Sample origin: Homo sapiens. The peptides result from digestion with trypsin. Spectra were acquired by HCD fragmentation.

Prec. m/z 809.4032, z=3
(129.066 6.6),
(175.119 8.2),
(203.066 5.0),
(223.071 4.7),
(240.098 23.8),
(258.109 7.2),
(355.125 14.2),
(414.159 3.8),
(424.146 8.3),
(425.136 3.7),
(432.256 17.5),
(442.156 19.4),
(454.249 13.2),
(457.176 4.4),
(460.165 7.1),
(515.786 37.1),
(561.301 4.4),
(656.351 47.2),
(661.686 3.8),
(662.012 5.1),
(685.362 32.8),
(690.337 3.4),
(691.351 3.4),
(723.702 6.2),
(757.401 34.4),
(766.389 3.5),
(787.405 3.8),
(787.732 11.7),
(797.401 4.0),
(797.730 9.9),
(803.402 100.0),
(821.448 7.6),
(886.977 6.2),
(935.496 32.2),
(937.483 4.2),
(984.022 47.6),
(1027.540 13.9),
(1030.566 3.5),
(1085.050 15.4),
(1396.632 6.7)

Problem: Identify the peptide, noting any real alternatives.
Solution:
1) EQDSPPMKPSALDAIREETGVR - 99%

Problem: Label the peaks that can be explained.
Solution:
mz,ion
803.402,p-H2O+++
984.022,y18++
656.351,y12-H2O++
515.786,y9++
757.401,y14++
685.362,y19+++
935.496,y17++
240.098,b2-H2O
442.156,b4-H2O
432.256,y4
1085.050,y20++
355.125,b3-H2O
1027.540,y19++
454.249,int PPMK
175.119,y1
821.448,y15++
258.109,b2
460.165,b4
1396.632,b13
723.702,y20+++
886.977,y16++
203.066,int DS
561.301,y5
766.389,y21+++
1030.566,y9
690.337,y6